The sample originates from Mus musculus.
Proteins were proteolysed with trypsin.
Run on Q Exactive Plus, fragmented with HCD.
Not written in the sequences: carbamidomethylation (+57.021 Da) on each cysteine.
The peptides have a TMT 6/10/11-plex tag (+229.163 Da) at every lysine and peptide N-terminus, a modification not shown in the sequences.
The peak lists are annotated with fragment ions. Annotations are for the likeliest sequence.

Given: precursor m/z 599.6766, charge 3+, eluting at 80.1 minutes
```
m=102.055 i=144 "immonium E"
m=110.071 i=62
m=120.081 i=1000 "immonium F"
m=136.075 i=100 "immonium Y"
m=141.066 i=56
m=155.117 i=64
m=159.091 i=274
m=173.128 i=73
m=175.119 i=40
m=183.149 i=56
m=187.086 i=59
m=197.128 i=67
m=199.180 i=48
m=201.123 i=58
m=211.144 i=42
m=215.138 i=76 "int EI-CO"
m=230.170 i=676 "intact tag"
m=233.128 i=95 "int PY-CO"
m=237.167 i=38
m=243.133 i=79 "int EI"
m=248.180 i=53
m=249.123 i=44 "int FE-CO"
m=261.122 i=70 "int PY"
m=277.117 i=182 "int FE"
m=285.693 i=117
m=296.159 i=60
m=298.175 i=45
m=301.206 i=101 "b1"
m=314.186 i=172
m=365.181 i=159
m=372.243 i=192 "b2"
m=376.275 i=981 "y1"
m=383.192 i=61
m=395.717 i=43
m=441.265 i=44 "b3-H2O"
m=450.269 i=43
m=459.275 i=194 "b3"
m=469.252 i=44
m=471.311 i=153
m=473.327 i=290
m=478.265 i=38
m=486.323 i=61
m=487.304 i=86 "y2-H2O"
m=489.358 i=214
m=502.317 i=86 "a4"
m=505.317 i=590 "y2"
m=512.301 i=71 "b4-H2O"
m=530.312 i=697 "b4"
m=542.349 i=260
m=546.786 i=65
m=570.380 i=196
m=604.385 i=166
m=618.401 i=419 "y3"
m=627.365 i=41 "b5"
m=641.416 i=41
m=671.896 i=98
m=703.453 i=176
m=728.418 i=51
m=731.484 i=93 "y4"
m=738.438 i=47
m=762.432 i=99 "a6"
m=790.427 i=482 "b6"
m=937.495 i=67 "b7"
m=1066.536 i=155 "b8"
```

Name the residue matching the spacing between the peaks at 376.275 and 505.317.
Spacing 129.042 -> glutamate (E), residue mass 129.043.

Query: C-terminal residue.
K, lysine.

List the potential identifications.
AASAPYFEILEK
Match confidence: 0.99

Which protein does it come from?
Gamma-tubulin complex component 2 (Tubgcp2, Q921G8), residues 382 to 393.

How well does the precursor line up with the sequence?
Compared with the calculated m/z (599.6781), the error amounts to -2.6 ppm.